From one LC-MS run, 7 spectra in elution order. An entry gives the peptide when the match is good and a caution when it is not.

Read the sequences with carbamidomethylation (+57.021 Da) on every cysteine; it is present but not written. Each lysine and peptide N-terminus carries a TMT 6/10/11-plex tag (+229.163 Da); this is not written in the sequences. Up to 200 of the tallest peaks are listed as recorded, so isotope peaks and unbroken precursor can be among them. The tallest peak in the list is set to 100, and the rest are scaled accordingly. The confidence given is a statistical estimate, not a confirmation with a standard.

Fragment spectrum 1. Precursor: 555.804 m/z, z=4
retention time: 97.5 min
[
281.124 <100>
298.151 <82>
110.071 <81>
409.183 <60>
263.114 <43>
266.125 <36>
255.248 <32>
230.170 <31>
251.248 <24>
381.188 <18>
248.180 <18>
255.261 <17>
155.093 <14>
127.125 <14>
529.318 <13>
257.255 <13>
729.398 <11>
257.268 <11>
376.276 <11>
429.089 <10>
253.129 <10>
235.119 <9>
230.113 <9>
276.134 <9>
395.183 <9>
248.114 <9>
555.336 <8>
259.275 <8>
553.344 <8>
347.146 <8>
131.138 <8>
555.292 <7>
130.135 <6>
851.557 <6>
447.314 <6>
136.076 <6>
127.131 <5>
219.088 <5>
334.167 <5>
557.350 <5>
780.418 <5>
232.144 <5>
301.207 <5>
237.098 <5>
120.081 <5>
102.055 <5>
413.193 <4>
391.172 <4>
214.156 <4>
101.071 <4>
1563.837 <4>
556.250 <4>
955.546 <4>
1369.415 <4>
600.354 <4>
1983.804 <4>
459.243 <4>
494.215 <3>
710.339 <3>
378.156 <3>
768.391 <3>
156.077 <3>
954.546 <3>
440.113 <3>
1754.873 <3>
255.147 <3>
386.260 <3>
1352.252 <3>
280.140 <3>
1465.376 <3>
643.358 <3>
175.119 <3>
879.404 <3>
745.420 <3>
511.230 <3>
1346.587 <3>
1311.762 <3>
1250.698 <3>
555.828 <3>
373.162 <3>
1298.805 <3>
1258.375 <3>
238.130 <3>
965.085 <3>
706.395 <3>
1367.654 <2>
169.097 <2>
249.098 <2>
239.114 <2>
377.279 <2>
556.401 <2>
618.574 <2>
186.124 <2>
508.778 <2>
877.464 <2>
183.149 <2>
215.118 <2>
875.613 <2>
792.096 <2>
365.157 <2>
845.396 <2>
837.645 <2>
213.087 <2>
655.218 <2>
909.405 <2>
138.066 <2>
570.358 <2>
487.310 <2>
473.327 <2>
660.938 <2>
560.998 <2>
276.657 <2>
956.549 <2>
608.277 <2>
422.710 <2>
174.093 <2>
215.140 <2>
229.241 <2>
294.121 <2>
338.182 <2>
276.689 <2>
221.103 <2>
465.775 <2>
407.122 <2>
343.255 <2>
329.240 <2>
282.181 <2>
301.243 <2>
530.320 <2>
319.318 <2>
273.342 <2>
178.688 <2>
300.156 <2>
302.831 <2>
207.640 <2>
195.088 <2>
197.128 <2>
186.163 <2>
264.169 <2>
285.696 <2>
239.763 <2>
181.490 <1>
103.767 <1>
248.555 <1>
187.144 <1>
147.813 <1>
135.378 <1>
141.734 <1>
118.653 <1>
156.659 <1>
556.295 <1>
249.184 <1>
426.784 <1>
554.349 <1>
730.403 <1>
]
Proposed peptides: unidentified

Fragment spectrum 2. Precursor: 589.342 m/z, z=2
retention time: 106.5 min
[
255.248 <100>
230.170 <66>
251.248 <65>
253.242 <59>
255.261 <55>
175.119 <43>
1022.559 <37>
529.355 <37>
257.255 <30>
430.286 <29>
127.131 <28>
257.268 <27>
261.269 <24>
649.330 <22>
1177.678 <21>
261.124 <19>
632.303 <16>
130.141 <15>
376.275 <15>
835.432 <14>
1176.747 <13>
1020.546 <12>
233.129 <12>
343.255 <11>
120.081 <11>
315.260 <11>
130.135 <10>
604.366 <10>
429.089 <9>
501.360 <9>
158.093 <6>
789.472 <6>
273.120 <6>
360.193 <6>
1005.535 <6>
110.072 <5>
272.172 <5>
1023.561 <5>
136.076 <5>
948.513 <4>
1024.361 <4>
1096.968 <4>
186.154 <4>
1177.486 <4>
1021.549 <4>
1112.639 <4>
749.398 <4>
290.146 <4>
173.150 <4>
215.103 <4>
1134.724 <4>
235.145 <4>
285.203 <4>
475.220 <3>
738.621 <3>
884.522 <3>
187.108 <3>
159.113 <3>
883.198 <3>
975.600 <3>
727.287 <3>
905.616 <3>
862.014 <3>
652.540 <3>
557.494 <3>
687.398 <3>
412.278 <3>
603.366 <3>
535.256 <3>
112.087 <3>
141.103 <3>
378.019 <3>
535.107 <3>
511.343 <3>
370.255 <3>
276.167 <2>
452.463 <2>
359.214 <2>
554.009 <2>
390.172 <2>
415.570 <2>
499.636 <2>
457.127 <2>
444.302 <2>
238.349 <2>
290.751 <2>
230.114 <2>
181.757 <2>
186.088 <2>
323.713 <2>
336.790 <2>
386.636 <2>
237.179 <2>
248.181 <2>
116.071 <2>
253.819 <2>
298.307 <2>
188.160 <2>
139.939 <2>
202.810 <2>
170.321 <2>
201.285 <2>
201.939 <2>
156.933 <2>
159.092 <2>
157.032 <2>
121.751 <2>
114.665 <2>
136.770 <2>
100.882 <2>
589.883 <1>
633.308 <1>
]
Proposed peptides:
1. LSVPYVDR (85%)
2. anything else (15%)
Monoisotopic mass: 1176.6706 Da
Assigned peaks: immonium R-NH3 (112.087), reporter ion (127.131), reporter ion (130.135), reporter ion (130.141), immonium Y (136.076), y1-NH3 (158.093), y1 (175.119), intact tag (230.170), y2-NH3 (273.120), y2 (290.146), a1 (315.260), b1 (343.255), int. VPY (360.193), b2-H2O (412.278), b2 (430.286), int. PYVD (475.220), a3 (501.360), b3-H2O (511.343), b3 (529.355), y4-NH3 (535.256), y5-NH3 (632.303), y5-NH3 13C (633.308), y5 (649.330), b5 (789.472), y7 (835.432), parent (1177.678)

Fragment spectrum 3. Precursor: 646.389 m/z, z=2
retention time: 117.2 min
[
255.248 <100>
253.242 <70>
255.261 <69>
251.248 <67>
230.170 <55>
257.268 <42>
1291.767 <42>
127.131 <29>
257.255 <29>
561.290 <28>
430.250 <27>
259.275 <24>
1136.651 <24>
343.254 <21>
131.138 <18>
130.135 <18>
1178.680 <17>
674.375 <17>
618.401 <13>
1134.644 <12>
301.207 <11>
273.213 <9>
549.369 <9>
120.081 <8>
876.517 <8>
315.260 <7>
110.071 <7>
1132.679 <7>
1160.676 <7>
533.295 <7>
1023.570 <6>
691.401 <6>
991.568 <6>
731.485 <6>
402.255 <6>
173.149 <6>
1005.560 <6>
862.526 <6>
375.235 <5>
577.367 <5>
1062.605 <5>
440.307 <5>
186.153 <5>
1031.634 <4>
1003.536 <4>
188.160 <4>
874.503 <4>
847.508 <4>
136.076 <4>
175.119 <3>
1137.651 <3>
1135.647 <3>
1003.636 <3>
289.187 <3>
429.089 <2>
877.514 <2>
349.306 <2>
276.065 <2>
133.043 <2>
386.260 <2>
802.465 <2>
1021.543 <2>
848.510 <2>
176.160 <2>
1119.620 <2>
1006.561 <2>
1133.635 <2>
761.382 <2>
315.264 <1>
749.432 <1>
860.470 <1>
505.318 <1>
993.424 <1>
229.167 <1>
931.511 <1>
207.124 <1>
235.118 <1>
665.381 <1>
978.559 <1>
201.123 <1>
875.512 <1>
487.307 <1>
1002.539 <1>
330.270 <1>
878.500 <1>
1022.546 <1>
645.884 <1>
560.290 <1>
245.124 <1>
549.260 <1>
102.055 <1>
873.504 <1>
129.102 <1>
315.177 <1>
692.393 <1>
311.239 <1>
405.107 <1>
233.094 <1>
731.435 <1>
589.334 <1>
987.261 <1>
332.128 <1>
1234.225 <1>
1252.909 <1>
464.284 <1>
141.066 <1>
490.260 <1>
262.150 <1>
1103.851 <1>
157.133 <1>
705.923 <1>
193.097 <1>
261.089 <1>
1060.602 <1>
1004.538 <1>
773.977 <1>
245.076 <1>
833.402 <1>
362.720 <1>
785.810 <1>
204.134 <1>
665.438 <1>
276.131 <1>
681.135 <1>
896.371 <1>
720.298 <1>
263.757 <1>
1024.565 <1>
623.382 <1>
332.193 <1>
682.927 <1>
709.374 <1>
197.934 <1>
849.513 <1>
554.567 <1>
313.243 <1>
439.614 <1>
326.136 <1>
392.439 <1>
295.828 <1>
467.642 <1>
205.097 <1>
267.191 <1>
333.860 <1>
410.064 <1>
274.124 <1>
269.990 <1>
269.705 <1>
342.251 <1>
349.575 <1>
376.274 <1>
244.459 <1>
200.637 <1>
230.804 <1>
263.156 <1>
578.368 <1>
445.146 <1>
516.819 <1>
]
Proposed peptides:
1. AEMLKEI (85%)
2. anything else (15%)
Monoisotopic mass: 1290.7623 Da
Assigned peaks: immonium E (102.055), reporter ion (127.131), reporter ion (130.135), reporter ion (131.138), intact tag (230.170), a1 (273.213), b1 (301.207), a2 (402.255), b2 (430.250), a3 (533.295), b3 (561.290), y3 (618.401), b4 (674.375), y4 (731.485), y5 (862.526), y6 (991.568), a5 (1003.636), b5 (1031.634), a6 (1132.679), b6 (1160.676), parent (1291.767)
Looks chimeric with: IPHFGYCDEVDLSR, 3+, precursor 646.32. Ions: y1 (175.119), y2 (262.150), y3 (375.235), b2 (440.307), y4 (490.260), b3 (577.367), y5 (589.334), y7 (833.402), y8 (993.424)

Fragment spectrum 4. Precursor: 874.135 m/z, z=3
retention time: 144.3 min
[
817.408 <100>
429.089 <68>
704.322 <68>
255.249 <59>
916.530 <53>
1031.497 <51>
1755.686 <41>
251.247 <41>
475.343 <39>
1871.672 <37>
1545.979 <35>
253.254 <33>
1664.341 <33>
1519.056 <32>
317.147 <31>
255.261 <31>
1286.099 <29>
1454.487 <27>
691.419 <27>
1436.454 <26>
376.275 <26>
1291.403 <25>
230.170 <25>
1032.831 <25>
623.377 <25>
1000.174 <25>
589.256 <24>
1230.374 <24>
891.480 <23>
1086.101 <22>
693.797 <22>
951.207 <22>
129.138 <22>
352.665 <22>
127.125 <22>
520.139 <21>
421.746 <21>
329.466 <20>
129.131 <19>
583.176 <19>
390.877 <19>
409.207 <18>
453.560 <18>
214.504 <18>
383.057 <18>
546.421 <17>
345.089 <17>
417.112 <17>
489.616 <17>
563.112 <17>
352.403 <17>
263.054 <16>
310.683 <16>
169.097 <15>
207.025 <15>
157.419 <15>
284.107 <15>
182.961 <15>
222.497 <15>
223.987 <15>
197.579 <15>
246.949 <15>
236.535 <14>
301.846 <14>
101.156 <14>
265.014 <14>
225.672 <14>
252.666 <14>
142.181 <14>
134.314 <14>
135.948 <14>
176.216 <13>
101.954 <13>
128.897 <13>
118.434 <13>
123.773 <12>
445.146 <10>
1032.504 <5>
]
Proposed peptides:
1. GGCEAIVDTGTSLITGPASEVK (90%)
Monoisotopic mass: 2619.3831 Da
Assigned peaks: reporter ion (127.125), reporter ion (129.131), reporter ion (129.138), intact tag (230.170), y1 (376.275), y6-NH3^2 (421.746), y2 (475.343), y4 (691.419), b5 (704.322), b6 (817.408), y7 (916.530), b8 (1031.497), b8 13C (1032.504)

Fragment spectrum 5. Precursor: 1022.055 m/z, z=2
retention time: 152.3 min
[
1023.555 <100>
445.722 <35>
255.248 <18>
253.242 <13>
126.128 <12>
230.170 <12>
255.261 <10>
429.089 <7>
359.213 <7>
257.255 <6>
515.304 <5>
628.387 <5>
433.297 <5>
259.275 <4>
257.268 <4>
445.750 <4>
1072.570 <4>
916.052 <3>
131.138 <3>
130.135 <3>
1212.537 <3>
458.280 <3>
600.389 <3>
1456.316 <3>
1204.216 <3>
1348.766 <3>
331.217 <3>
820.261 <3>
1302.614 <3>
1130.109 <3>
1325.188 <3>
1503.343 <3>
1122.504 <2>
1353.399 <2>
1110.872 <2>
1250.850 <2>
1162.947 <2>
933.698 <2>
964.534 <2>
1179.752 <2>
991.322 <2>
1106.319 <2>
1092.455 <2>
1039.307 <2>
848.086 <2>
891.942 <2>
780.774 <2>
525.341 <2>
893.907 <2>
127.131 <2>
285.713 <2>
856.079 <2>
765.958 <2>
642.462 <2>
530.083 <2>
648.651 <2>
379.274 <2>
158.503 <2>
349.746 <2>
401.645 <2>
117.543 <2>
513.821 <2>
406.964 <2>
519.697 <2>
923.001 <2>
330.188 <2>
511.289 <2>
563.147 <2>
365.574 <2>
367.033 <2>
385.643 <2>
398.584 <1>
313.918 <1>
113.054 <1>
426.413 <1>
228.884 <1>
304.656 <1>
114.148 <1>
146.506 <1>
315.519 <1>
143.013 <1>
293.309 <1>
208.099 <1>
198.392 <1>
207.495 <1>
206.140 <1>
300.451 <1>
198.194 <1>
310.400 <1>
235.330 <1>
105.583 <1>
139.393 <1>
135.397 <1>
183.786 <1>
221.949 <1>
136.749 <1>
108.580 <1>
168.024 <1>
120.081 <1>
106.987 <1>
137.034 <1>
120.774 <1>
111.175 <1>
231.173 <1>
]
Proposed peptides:
1. EVGLLSDEVEFYGK (90%)
Monoisotopic mass: 2042.0978 Da
Assigned peaks: immonium F (120.081), reporter ion (126.128), reporter ion (127.131), reporter ion (130.135), reporter ion (131.138), intact tag (230.170), intact tag 13C (231.173), a1 (331.217), b1 (359.213), y2 (433.297), b2 (458.280), b3 (515.304), a4 (600.389), b4 (628.387), b8 (1072.570)

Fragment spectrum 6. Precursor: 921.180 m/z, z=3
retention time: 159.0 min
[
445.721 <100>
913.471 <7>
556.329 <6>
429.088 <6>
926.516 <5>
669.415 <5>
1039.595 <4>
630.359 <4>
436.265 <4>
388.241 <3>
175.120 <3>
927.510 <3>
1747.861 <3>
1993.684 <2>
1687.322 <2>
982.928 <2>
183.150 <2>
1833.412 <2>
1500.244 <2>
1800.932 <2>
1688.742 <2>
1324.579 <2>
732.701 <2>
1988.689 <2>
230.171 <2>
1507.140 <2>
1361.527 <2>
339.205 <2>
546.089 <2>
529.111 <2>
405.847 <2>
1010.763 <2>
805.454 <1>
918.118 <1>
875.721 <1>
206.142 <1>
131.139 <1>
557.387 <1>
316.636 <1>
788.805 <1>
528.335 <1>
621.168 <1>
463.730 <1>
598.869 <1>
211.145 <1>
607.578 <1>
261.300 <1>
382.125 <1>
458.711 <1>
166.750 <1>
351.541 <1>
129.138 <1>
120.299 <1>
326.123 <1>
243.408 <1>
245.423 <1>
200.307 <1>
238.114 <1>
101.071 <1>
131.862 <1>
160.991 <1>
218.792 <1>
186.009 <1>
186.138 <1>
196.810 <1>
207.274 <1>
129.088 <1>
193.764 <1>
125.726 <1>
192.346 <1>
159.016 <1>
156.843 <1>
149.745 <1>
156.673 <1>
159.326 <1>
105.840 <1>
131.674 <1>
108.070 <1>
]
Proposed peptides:
1. SAPAIQELPIQSAITVPADGAVIDR (90%)
Monoisotopic mass: 2760.5224 Da
Assigned peaks: immonium Q (101.071), reporter ion (129.138), reporter ion (131.139), y1 (175.120), intact tag (230.171), b2 (388.241), a4 (528.335), b4 (556.329), y6 (630.359), b5 (669.415), y9 (913.471), b7 (926.516), b8 (1039.595)

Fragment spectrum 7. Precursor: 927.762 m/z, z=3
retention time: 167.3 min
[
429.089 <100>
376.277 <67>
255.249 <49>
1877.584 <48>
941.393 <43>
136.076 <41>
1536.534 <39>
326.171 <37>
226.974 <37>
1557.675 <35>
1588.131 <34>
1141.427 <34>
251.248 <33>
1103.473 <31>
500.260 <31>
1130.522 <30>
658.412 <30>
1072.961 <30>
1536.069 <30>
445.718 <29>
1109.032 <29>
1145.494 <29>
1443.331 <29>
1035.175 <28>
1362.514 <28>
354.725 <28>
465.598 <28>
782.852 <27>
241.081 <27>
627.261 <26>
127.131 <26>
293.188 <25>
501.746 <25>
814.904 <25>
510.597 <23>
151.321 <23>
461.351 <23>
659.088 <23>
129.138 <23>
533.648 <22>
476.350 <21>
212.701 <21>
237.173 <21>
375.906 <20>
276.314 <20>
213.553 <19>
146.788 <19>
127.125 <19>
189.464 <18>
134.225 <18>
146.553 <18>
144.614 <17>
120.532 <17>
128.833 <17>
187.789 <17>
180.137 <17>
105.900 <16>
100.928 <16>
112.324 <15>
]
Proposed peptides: not identified

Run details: The biological source of the sample is Cyprinodon variegatus. The study asks how the synthetic estrogen ethinyl estradiol changes the liver proteome of adult male sheepshead minnow. Fish were exposed to 100 ng/L ethinyl estradiol or a DMSO solvent control for 7 days. Five pools per treatment, each of three fish, were labelled in one TMT10-plex set and split into 8 fractions. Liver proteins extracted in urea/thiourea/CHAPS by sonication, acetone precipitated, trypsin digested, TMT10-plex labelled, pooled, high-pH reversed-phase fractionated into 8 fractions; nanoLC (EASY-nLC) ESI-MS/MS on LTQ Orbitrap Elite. The sample: run type: fraction series; material: liver; sex: male; TMT mix: 5 ethinyl estradiol 100 ng/L pools and 5 solvent control (DMSO) pools; time: 7 days exposure. Enzymatic digestion was performed using trypsin. Instrument of acquisition: LTQ Orbitrap Elite.